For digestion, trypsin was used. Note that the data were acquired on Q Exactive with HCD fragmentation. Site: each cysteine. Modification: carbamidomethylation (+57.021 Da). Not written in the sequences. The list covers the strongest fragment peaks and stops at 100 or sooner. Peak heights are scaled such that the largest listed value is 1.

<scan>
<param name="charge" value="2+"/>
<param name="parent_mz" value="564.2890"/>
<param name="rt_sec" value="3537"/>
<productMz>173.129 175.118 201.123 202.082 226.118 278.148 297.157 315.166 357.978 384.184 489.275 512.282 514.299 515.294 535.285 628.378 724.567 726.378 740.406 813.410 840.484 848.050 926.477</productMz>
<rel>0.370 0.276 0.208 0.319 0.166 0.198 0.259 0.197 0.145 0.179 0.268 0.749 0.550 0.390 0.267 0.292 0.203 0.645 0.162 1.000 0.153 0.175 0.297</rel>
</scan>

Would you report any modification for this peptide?
No reportable modification.

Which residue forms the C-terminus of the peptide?
Residue: arginine (R).

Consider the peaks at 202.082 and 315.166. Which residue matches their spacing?
Gap: 113.084 | Match: leucine or isoleucine (L/I) | Residue mass: 113.084

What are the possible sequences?
NSISPDIPER, confident, 99%

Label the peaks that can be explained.
173.129 internal SI-CO | 175.118 y1 | 201.123 internal SI | 202.082 b2 | 297.157 b3-H2O | 315.166 b3 | 384.184 b4-H2O | 514.299 y4 | 726.378 y6 | 813.410 y7

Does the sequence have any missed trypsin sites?
None.

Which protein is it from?
Glutamine-dependent NAD(+) synthetase (nadE, O67091), residues 463 to 472.

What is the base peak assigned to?
m/z 813.410 = y7; the last 7 residues (SPDIPER), charge 1+.